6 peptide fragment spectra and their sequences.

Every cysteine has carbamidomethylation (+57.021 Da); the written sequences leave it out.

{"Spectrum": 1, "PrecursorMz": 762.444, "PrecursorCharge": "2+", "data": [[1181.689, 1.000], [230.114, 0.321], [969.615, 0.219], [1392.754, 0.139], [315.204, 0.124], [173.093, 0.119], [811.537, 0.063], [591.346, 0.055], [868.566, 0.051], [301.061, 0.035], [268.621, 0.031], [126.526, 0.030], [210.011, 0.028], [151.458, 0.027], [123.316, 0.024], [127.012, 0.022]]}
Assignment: TAGLPDTGPLSLILR (confidence 90%)
Ion assignments:
- 173.093: b2
- 230.114: b3
- 591.346: y11^2
- 811.537: y7
- 868.566: y8
- 969.615: y9
- 1181.689: y11

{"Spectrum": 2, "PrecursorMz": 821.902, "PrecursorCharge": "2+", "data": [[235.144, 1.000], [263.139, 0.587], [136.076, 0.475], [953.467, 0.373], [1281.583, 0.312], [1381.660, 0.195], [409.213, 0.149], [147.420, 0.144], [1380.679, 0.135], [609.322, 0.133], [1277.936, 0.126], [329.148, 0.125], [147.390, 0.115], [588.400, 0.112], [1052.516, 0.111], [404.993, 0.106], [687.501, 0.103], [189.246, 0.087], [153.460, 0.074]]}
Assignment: YVVNDVESQTVFDK (confidence 99%)
Ion assignments:
- 136.076: immonium Y
- 235.144: a2
- 263.139: b2
- 409.213: y3
- 609.322: y5
- 953.467: y8
- 1052.516: y9
- 1281.583: y11
- 1380.679: y12
- 1381.660: b12

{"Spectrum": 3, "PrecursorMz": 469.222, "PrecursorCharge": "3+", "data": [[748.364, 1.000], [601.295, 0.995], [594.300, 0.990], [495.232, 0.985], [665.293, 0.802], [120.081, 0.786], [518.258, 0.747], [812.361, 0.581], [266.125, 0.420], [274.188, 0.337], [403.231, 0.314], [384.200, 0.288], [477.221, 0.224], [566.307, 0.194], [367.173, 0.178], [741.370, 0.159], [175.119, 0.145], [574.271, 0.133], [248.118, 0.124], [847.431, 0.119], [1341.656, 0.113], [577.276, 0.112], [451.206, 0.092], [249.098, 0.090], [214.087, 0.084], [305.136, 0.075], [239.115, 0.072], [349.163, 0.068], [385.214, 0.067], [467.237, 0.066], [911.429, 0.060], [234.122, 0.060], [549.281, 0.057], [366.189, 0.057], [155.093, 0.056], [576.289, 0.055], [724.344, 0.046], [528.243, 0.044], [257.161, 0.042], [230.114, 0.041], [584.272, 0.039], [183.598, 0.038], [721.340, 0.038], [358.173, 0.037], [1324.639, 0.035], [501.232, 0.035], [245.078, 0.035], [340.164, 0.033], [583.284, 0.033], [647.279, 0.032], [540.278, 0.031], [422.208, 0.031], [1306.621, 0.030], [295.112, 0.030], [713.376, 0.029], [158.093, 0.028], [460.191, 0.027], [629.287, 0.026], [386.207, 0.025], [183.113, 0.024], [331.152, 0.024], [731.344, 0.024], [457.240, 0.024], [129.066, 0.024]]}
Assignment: HQTQVFM[+15.9949]DEVR (confidence 99%)
Ion assignments:
- 120.081: immonium F
- 158.093: y1-NH3
- 175.119: y1
- 230.114: int(QT)
- 239.115: b4-H2O^2
- 245.078: int(DE)
- 248.118: b4^2
- 249.098: b2-NH3
- 257.161: y2-NH3
- 266.125: b2
- 274.188: y2
- 295.112: int(FM[+15.9949])
- 340.164: int(QTQ-H2O)
- 349.163: b3-H2O
- 358.173: int(QTQ)
- 367.173: b3
- 386.207: y3-NH3
- 403.231: y3
- 457.240: int(QTQV)
- 467.237: a4
- 477.221: b4-H2O
- 495.232: b4
- 501.232: y4-NH3
- 518.258: y4
- 566.307: a5
- 576.289: b5-H2O
- 577.276: b5-NH3
- 594.300: b5
- 601.295: y5-CH4SO
- 647.279: y5-H2O
- 665.293: y5
- 713.376: a6
- 724.344: b6-NH3
- 741.370: b6
- 748.364: y6-CH4SO
- 812.361: y6
- 847.431: y7-CH4SO
- 911.429: y7

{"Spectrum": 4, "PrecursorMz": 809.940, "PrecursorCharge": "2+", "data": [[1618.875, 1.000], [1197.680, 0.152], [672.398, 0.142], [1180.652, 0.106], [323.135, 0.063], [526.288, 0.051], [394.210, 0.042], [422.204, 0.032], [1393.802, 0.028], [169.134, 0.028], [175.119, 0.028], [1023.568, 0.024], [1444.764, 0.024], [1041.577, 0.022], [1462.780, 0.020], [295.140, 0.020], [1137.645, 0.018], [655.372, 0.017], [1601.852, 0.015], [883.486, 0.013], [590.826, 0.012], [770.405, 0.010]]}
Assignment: [-17.0265]-QNPVPSLLDMPIRR (confidence 90%)
Ion assignments:
- 175.119: y1
- 295.140: a3
- 323.135: b3
- 394.210: a4
- 422.204: b4
- 526.288: int(PSLLD)
- 590.826: y10-NH3^2
- 655.372: y5-NH3
- 672.398: y5
- 770.405: y6-NH3
- 883.486: y7-NH3
- 1180.652: y10-NH3
- 1197.680: y10
- 1393.802: y12
- 1444.764: b13
- 1618.875: parent

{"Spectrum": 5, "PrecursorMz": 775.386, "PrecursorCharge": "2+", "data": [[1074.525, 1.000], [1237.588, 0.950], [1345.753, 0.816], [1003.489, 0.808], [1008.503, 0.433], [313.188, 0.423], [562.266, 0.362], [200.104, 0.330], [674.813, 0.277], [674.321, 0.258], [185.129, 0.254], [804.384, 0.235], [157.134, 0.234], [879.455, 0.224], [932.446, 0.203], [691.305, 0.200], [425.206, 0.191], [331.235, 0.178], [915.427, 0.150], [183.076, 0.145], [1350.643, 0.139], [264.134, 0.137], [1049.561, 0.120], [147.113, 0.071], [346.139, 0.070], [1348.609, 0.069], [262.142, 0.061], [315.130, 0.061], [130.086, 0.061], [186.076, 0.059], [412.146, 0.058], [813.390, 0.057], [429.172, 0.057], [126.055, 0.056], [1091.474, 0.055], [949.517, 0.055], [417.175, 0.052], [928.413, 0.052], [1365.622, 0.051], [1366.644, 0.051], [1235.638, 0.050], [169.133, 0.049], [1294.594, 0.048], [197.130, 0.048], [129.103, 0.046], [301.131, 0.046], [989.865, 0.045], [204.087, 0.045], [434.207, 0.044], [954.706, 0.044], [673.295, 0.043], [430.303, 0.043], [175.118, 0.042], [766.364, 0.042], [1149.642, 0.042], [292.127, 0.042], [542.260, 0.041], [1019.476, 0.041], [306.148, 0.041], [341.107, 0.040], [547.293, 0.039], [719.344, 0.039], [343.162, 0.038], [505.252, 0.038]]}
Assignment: LAQYAAQLEHYDK (confidence 99%)
Ion assignments:
- 129.103: y1-H2O
- 130.086: y1-NH3
- 147.113: y1
- 157.134: a2
- 185.129: b2
- 200.104: int(AQ)
- 262.142: y2
- 264.134: int(QY-CO)
- 292.127: int(QY)
- 301.131: int(HY)
- 306.148: int(YAA)
- 313.188: b3
- 425.206: y3
- 434.207: int(AQYA)
- 547.293: b5
- 562.266: y4
- 673.295: y5-H2O
- 674.321: y11-H2O^2
- 674.813: y11-NH3^2
- 691.305: y5
- 804.384: y6
- 915.427: y7-NH3
- 932.446: y7
- 1003.489: y8
- 1074.525: y9
- 1237.588: y10
- 1348.609: y11-NH3
- 1365.622: y11

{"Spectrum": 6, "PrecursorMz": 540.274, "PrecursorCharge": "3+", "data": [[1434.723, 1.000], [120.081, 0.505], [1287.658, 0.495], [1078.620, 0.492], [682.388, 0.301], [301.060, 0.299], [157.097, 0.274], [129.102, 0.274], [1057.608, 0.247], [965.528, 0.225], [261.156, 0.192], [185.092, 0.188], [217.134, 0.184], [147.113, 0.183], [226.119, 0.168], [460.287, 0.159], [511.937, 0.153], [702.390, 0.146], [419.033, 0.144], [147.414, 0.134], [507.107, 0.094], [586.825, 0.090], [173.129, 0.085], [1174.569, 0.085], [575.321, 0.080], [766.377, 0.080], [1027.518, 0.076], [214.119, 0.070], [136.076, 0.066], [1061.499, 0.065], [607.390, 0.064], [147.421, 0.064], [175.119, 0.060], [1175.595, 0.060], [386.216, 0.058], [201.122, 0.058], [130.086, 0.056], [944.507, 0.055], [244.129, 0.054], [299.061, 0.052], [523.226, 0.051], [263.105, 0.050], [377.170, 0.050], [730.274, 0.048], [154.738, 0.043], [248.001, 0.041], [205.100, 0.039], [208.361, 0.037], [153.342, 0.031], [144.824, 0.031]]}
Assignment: SPFDDLGRDELINK (confidence 99%)
Ion assignments:
- 120.081: immonium F
- 129.102: y1-H2O
- 130.086: y1-NH3
- 147.113: y1
- 157.097: a2
- 185.092: b2
- 244.129: y2-NH3
- 261.156: y2
- 263.105: int(FD)
- 586.825: y10^2
- 766.377: y13^2
- 944.507: y8
- 1057.608: y9
- 1287.658: y11
- 1434.723: y12

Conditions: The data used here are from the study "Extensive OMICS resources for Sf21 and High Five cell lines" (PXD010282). Species in the dataset: Spodoptera frugiperda and Trichoplusia ni. Enzyme used for proteolysis: trypsin. Fragments with a clear isotope pattern were recalculated as singly charged ions.